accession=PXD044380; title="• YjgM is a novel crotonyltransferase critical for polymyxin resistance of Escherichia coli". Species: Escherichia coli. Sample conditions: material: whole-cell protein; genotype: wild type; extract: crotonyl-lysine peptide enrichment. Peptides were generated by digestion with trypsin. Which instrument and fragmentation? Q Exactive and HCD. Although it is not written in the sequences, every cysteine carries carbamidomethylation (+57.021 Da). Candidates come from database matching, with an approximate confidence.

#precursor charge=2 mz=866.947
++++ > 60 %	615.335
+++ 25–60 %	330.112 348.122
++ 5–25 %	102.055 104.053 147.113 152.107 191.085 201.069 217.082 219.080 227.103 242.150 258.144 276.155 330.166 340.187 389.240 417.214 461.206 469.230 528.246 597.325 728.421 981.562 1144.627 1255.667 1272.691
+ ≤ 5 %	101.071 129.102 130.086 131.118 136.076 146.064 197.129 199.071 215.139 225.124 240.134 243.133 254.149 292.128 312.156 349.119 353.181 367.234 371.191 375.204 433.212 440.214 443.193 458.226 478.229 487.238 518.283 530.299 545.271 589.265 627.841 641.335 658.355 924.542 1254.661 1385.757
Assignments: 147.113 (y1 +K); 276.155 (y2 +E); 389.240 (y3 +L); 518.283 (y4 +E); 615.335 (y5 +P); 728.421 (y6 +I); 924.542 (y7 +K[+68.0262]); 981.562 (y8 +G); 1144.627 (y9 +Y); 1272.691 (y10 +Q); 1385.757 (y11 +L); 219.080 (b2 +MS); 348.122 (b3 +E); 461.206 (b4 +L); 589.265 (b5 +Q); 129.102 (y1-H2O); 130.086 (y1-NH3); 258.144 (y2-H2O); 597.325 (y5-H2O); 1255.667 (y10-NH3); 627.841 (y10-H2O²⁺); 201.069 (b2-H2O); 330.112 (b3-H2O); 443.193 (b4-H2O); 191.085 (a2); 433.212 (a4); 199.071 (int. SE-H2O); 215.139 (int. EL-CO); 217.082 (int. SE); 225.124 (int. EL-H2O); 227.103 (int. PE); 242.150 (int. LQ); 243.133 (int. EL); 254.149 (int. GK[+68.0262]); 292.128 (int. QY); 312.156 (int. SEL-H2O); 330.166 (int. SEL); 340.187 (int. IPE); 353.181 (int. ELQ-H2O); 367.234 (int. GK[+68.0262]I); 371.191 (int. ELQ); 417.214 (int. YGK[+68.0262]); 458.226 (int. SELQ); 469.230 (int. PELE); 530.299 (int. YGK[+68.0262]I); 545.271 (int. QYGK[+68.0262]); 101.071 (immonium Q); 102.055 (immonium E); 104.053 (immonium M); 136.076 (immonium Y)
Top candidate: MSELQYGK[+68.0262]IPELEK - 0.99
Share of listed intensity explained: 89% | Bonds covered: 12 of 13 | Protein: Chaperone protein ClpB (clpB, P63285) | Protein's organism: Escherichia coli